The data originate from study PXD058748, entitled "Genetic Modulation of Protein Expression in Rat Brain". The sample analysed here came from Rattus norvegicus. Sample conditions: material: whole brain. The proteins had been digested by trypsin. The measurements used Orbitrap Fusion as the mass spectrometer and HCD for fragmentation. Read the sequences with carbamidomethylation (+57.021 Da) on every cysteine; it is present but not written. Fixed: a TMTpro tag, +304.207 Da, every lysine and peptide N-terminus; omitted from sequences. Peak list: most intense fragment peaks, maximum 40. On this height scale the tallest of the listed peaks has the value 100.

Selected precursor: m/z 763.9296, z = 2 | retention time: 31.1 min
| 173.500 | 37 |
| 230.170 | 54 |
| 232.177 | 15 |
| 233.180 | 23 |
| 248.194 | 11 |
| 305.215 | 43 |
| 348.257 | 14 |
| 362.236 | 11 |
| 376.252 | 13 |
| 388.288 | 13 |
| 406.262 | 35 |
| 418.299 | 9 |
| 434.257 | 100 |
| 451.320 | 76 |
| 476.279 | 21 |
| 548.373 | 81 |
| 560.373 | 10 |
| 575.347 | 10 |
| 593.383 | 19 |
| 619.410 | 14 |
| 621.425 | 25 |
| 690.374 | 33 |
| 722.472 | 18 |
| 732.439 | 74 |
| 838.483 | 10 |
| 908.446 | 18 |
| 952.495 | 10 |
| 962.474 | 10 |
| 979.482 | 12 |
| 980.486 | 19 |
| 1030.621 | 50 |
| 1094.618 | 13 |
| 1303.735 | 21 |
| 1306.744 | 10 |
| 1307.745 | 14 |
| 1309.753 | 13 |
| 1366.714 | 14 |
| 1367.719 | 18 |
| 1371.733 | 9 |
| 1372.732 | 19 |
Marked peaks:
y1 +K 451.320
y2 +P 548.373
y3 +A 619.410
b1 +G 362.236
b2 +N 476.279
b3 +V 575.347
b4 +D 690.374
b6 +MS 908.446
b7 +A 979.482
intact tag 305.215
Best candidate: GNVDMSAPK
Certainty: 99%
Molecular formula: C53[13C]14H113N13[15N]4O20S | Monoisotopic mass: 1525.8420 Da | Precursor mass error: +1.8 ppm | Intensity explained: 31% | Cleavages seen: 7 of 8 | Protein match: AHNAK nucleoprotein (Ahnak, A0ABK0LFP9) | Position in protein: 1113-1121 | Organism: Rattus norvegicus | Measured neutral mass: 1525.845 Da | Order not fixed by the main ion series: M5-S6